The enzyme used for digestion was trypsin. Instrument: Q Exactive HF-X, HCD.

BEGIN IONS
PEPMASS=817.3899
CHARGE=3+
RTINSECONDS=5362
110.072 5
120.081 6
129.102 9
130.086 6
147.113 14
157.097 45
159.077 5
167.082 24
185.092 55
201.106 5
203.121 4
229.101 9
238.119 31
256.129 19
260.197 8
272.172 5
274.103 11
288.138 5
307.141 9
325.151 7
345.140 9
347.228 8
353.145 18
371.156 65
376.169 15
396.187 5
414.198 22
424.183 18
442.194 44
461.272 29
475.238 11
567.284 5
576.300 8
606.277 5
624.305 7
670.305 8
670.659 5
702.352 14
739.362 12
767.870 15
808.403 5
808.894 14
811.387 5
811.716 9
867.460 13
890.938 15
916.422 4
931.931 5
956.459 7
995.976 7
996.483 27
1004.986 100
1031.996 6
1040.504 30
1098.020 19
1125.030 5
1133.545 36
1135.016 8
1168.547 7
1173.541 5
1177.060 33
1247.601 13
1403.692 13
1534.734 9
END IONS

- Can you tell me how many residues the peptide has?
  22 residues.

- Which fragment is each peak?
  y1 +K at 147.113, y2 +L at 260.197, y3 +S at 347.228, y4 +N at 461.272, y5 +D at 576.300, y6 +Y at 739.362, y7 +K at 867.460, y9^2+ +HE at 567.284, y10 +N at 1247.601, y10^2+ at 624.305, y12 +GV at 1403.692, y12^2+ at 702.352, y13 +M at 1534.734, y13^2+ at 767.870, y15^2+ +FV at 890.938, y16^2+ +M at 956.459, y17^2+ +P at 1004.986, y18^2+ +A at 1040.504, y19^2+ +D at 1098.020, y21^2+ +SA at 1177.060, b2 +PS at 185.092, b3 +A at 256.129, b4 +D at 371.156, b5 +A at 442.194, b9 at 916.422, y1-H2O at 129.102, y1-NH3 at 130.086, y14-H2O^2+ at 808.403, y14-NH3^2+ at 808.894, y17-H2O^2+ at 995.976, y18-NH3^2+ at 1031.996, y20-NH3^2+ at 1125.030, y21-NH3^2+ at 1168.547, b2-H2O at 167.082, b3-H2O at 238.119, b4-H2O at 353.145, b5-H2O at 424.183, a2 at 157.097, a5 at 414.198, prec-H2O^3+ at 811.387, prec-NH3^3+ at 811.716, internal-SA at 159.077, internal-PM-CO at 201.106, internal-PM at 229.101, internal-SAD at 274.103, internal-VMG at 288.138, internal-SADA at 345.140, internal-PMF at 376.169, internal-PMFV at 475.238, internal-PMFVM at 606.277, Imm-H at 110.072, Imm-F at 120.081

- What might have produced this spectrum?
  PSADAPMFVMGVNHEKYDNSLK (prob. 99%)

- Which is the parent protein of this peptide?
  Glyceraldehyde-3-phosphate dehydrogenase (Gapdh, P16858), residues 122 to 143; the same sequence is also encoded elsewhere (other genes: 3).

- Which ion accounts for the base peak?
  Peak m/z 1004.986 -> y17^2+: the last 17 residues (PMFVMGVNHEKYDNSLK), charge 2+.

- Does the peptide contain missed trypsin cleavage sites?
  The chain stayed uncut after K16, which makes 1.